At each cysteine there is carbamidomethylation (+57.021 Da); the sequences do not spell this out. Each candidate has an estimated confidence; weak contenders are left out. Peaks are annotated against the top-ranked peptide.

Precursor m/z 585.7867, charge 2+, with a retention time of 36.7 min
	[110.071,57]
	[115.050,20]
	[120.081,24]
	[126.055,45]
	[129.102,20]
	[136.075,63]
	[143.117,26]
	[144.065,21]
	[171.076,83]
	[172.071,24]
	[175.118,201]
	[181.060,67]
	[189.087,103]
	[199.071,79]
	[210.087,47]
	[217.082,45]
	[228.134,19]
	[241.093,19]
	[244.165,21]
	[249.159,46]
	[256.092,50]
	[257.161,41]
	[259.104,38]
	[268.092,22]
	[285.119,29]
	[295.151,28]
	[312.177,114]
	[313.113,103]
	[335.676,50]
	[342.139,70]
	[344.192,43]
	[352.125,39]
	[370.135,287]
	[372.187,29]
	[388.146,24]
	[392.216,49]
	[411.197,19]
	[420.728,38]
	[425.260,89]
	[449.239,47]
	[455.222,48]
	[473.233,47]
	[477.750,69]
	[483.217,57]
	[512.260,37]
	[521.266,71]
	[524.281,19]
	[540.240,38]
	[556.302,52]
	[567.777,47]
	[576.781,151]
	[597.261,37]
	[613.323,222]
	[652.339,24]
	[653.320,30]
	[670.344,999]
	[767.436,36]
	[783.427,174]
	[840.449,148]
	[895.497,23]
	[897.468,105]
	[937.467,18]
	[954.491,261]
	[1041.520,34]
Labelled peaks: 175.118 is y1 +R, 312.177 is y2 +H, 425.260 is y3 +L, 556.302 is y4 +M, 613.323 is y5 +G, 670.344 is y6 +G, 335.676 is y6++, 783.427 is y7 +L, 392.216 is y7++, 840.449 is y8 +G, 420.728 is y8++, 897.468 is y9 +G, 449.239 is y9++, 954.491 is y10 +G, 477.750 is y10++, 1041.520 is y11 +S, 521.266 is y11++, 217.082 is b2 +ES, 388.146 is b5 +GGG, 295.151 is y2-NH3, 653.320 is y6-NH3, 937.467 is y10-NH3, 512.260 is y11-H2O++, 199.071 is b2-H2O, 256.092 is b3-H2O, 313.113 is b4-H2O, 370.135 is b5-H2O, 483.217 is b6-H2O, 540.240 is b7-H2O, 597.261 is b8-H2O, 189.087 is a2, 576.781 is precursor-H2O++, 115.050 is internal GG, 172.071 is internal GGG, 228.134 is internal GGL, 259.104 is internal SGGG, 110.071 is imm(H)
Candidate sequences: {"ESGGGLGGMLHR": "99%"}
Modified residues: none | Monoisotopic mass: 1169.5611 Da | Explained intensity: 80% | Protein match: BnaC02g45160D protein (BnaC02g45160D, A0A078JHB9) | Location: 95-106 | Species: Brassica napus | Stretches of unproven order: none

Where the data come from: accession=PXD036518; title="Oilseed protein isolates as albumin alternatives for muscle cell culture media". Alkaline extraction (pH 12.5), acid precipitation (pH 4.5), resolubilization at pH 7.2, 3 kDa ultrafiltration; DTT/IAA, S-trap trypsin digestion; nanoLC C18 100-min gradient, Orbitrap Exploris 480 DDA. Conditions of this sample: organism: Brassica napus; material: rapeseed protein isolate; extract: alkaline extraction, acid precipitation, soluble at pH 7.2, ultrafiltration 3 kDa. Digestion of the proteins employed trypsin. Spectra were acquired by HCD fragmentation; the instrument was Orbitrap Exploris 480.